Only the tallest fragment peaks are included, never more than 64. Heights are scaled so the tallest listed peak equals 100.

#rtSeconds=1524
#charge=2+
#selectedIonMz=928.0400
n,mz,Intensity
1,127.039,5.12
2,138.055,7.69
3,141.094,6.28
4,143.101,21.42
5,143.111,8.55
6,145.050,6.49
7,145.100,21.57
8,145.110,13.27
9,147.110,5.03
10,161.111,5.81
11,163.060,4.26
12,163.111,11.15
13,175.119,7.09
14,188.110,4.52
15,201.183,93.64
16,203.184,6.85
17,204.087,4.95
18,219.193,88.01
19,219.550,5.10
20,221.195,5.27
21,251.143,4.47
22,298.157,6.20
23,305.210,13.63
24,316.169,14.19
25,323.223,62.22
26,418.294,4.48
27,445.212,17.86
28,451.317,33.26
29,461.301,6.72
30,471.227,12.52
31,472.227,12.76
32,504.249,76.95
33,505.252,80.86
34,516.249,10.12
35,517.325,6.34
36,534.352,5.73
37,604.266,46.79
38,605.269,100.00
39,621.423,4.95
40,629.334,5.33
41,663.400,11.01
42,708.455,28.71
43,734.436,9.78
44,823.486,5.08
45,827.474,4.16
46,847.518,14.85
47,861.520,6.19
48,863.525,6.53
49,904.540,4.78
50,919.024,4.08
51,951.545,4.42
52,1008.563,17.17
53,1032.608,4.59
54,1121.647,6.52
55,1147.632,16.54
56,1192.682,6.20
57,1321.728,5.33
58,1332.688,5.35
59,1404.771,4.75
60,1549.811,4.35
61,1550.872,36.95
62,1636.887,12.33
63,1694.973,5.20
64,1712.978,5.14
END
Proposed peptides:
1) TK[+304.2054]EALGGADSGLK[+304.2054], 0.99
Modified residues: an iTRAQ 8-plex tag on K2 and an iTRAQ 8-plex tag on K13
Formula: C66[13C]14H139N21[15N]2O26
Monoisotopic mass: 1854.0672 Da
Matched intensity: 18%
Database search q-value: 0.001
Precursor neutral mass: 1854.065 Da
Residues whose order the peaks leave open: T1-K2, G7-A8, G11-L12
Peak annotations:
- 451.317: y1
- 708.455: y4
- 1008.563: y8
- 1147.632: b9
- 847.518: b5
- 663.400: b3
- 734.436: b4
- 1121.647: y9
- 517.325: b2-NH3
- 1192.682: y10
- 534.352: b2
- 1321.728: y11
- 823.486: y5
- 621.423: y3
- 904.540: b6
- 1404.771: b12
- 1032.608: b8
- 951.545: y7
- 919.024: precursor-H2O^2+

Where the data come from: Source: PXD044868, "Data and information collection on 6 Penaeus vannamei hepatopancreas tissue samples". The biological material was derived from Penaeus vannamei. Experimental condition: material: hepatopancreas; treatment: white spot syndrome virus infection; time: 12 h post infection. Peptides were generated by digestion with trypsin. Recorded on Q Exactive HF.